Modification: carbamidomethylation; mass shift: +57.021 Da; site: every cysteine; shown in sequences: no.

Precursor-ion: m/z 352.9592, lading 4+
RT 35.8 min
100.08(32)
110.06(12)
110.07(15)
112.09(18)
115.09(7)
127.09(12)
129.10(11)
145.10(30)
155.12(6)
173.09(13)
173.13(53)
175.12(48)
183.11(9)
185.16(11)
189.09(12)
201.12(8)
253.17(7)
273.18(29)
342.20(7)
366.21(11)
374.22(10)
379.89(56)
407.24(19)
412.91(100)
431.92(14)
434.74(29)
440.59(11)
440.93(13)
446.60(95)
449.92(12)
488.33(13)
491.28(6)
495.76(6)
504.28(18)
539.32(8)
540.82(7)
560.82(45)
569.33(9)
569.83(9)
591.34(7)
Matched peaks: y1 +R = 175.12; y4++ +TLR = 273.18; y6++ +GE = 366.21; y7++ +H = 434.74; y8+++ +R = 342.20; y9++ +I = 569.33; y9+++ = 379.89; y10+++ +V = 412.91; y11+++ +T = 446.60; b2 +AT = 173.09; y8-NH3++ = 504.28; y9-NH3++ = 560.82; a2 = 145.10; int(TV-CO) = 173.13; int(TV-H2O) = 183.11; int(TV) = 201.12; imm H = 110.07; imm R-NH3 = 112.09; y9++ iso1 = 569.83
Rank 1: ATVIRHGETLRR
Confidence: 0.99
Mods: none | Molecular formula: C59H105N23O17 | Intensity explained: 72% | Cleavages seen: 8 of 11

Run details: Material from Homo sapiens was analysed. Recorded for this sample: method: Q Exactive, nanoUPLC C18, data-dependent MS/MS; material: archaeological dental calculus; extract: FASP tryptic peptides. enzyme=trypsin. Precursor fragmentation: HCD.